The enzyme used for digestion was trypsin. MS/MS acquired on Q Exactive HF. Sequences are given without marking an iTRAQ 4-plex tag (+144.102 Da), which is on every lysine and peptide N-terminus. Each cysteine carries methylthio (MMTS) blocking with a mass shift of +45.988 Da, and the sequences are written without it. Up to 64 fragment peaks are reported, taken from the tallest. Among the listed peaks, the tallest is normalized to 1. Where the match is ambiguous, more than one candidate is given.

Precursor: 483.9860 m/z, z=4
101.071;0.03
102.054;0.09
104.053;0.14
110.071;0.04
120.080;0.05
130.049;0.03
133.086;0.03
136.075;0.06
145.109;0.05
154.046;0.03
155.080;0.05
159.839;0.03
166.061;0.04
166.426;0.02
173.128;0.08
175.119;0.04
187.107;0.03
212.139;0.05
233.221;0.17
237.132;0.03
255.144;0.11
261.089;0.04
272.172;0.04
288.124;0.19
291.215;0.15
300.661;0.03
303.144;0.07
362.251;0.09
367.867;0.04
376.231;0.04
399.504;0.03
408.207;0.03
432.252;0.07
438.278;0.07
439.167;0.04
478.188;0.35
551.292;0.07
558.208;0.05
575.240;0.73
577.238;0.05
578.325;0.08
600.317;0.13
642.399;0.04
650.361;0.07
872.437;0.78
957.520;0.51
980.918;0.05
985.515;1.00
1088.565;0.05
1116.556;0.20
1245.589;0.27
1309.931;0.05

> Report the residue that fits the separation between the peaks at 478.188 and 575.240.
A difference of 97.052 is observed; it matches proline (P), residue mass 97.053.

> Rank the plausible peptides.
{"SRPDQSGLMELPGCPR": "firm, 99%"}

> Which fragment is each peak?
imm. Q = 101.071 | imm. E = 102.054 | imm. M = 104.053 | intact tag = 145.109 | int(PG) = 155.080 | y1 = 175.119 | y2-NH3 = 255.144 | int(ME) = 261.089 | y2 = 272.172 | y5²⁺ = 288.124 | b4²⁺ = 300.661 | b6²⁺ = 408.207 | y4 = 478.188 | y5-NH3 = 558.208 | y5 = 575.240 | b4 = 600.317 | b7 = 872.437 | a8 = 957.520 | b8 = 985.515 | a9 = 1088.565 | b9 = 1116.556 | b10 = 1245.589

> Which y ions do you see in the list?
y1, y2, y4 and y5.